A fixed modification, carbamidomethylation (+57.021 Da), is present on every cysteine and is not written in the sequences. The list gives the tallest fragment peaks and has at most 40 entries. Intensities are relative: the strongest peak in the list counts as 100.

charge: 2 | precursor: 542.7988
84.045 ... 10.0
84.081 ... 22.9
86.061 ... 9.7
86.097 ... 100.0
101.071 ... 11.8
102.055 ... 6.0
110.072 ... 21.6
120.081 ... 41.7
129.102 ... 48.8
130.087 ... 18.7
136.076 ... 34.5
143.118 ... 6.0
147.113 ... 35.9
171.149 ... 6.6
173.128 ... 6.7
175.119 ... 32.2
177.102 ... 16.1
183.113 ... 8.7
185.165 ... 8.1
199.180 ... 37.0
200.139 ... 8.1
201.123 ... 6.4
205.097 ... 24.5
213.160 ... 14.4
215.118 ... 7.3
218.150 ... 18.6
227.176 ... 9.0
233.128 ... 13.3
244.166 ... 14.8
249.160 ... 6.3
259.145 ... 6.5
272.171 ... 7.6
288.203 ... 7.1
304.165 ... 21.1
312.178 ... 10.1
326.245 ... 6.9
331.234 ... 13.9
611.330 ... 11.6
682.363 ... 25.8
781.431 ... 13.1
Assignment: GFVVAAVEHR, very high, 99%
Precursor error: +0.5 ppm; From protein: Platelet-activating factor acetylhydrolase 2, cytoplasmic (Pafah2, Q8VDG7); Position in protein: 127-136; Taxon: Mus musculus; Order not fixed by the main ion series: G1-F2, A6-E8
Interpreted peaks: 175.119 [y1], 312.178 [y2], 611.330 [y5], 682.363 [y6], 781.431 [y7], 205.097 [b2], 304.165 [b3], 177.102 [a2], 84.045 [imm E-18], 102.055 [imm E], 110.072 [imm H], 120.081 [imm F]

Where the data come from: organism=Mus musculus. Sample conditions: strain: C57BL/6; material: jejunum enterocytes. Protease: trypsin. The peptide ions were fragmented by HCD.